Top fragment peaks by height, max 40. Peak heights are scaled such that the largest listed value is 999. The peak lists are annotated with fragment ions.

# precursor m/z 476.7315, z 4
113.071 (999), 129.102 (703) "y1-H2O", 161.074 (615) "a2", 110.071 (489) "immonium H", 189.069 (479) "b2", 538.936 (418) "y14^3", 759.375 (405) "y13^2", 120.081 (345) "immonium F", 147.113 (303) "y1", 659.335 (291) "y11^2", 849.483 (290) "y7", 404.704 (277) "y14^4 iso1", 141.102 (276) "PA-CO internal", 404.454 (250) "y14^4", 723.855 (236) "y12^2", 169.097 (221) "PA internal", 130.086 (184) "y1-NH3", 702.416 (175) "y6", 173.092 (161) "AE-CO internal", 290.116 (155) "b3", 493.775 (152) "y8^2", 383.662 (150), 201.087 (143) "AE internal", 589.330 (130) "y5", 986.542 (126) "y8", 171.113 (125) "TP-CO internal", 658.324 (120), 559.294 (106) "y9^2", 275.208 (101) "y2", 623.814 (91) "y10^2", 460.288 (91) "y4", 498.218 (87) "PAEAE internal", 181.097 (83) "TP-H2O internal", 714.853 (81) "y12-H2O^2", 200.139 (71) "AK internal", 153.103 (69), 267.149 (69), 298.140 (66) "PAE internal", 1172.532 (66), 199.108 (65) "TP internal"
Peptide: GMTPAEAEMHFLENAKK
Probability: 99%
Formula: C82H130N22O26S2
Calculated mass: 1902.8968 Da
Share of listed intensity explained: 84%

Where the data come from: Species in the dataset: Homo sapiens and Mus musculus. The sample: strain: C57BL/6; material: cerebellum; genotype: Sacs knockout; extract: whole tissue lysate (8 M urea); method: Orbitrap Exploris 480. Proteolytic enzyme: trypsin. Precursors were fragmented using HCD.